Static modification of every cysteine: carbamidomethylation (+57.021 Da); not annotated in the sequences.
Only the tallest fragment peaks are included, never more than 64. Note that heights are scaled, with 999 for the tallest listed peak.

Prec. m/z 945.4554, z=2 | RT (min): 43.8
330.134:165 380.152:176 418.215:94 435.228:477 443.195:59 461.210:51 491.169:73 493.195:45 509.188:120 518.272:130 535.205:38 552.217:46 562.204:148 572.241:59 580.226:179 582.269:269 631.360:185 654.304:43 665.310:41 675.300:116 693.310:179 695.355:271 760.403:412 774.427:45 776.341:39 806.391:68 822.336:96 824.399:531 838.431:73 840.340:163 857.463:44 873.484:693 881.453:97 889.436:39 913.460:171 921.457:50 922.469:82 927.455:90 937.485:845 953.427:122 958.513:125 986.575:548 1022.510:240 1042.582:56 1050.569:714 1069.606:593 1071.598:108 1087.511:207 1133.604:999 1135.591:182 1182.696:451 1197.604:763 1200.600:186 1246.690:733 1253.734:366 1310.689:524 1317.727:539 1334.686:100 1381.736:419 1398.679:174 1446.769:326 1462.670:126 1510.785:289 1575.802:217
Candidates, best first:
* SYEEALM[+15.9949]ILELM[+15.9949]PYR	99%
Modified residues: oxidation on M7 and oxidation on M12 | Molecular formula: C84H132N18O27S2 | Calculated monoisotopic mass: 1888.8951 Da | Share of listed intensity explained: 71% | Cleavages seen: 9 of 14 | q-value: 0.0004 | Source protein: Large ribosomal subunit protein uL22c (rpl22, P56795) | Order taken from the database: S1-E3, M12-R15
Labelled peaks: 1133.604: y9-CH4SO; 937.485: y7; 1197.604: y9; 1246.690: y10-CH4SO; 1050.569: y8; 873.484: y7-CH4SO; 986.575: y8-CH4SO; 1317.727: y11-CH4SO; 824.399: y6; 1310.689: y10; 1381.736: y11; 760.403: y6-CH4SO; 1446.769: y12-CH4SO; 1510.785: y12; 695.355: y5; 582.269: y4; 1575.802: y13-CH4SO; 631.360: y5-CH4SO; 693.310: b6; 580.226: b5; 380.152: b3; 913.460: p-CH4SO^2+; 840.340: b7; 518.272: y4-CH4SO; 953.427: b8; 509.188: b4; 675.300: b6-H2O; 822.336: b7-H2O; 418.215: y3-NH3; 806.391: y6-H2O; 461.210: internal-EALM[+15.9949]; 493.195: internal-YEEA; 889.436: b8-CH4SO

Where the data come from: The sample is from Arabidopsis thaliana. Conditions of this sample: strain: Col-0; time: 2.5 weeks growth; medium: soil, 16 hour photoperiod. Digestion was done with trypsin. Acquisition instrument: Q Exactive.